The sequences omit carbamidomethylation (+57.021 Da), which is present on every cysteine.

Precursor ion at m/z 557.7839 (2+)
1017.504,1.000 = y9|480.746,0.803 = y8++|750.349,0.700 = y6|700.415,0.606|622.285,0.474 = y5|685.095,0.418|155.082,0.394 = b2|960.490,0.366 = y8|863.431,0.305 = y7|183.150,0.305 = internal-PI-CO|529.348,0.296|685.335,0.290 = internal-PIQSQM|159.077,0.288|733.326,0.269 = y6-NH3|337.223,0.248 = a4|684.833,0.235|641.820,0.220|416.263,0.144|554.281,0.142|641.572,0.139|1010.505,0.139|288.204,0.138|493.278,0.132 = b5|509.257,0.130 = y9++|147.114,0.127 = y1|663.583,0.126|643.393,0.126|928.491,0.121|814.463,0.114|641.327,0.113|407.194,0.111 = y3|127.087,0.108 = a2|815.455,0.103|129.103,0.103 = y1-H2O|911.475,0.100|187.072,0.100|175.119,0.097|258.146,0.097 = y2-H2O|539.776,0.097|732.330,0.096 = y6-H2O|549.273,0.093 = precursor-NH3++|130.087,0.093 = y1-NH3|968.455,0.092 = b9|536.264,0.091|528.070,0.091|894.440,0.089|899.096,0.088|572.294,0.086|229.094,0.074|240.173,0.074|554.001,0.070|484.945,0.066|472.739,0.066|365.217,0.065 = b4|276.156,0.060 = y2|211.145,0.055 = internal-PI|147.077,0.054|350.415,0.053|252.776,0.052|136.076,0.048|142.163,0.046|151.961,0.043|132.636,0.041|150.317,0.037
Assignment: PGPIQSQMEK [99%]
Modifications: none
Formula: C47H79N13O16S
Calculated monoisotopic mass: 1113.5488 Da
Mass error: +3.9 ppm
Backbone bonds with an ion: 8 of 9
From protein: Cyclin-dependent kinase-like 3 (CDKL3, Q8IVW4)
Protein positions: 482-491
Measured neutral mass: 1113.553 Da
Stretches of unproven order: S6-Q7

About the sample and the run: The sample comes from Homo sapiens. The spectra were recorded with HCD fragmentation.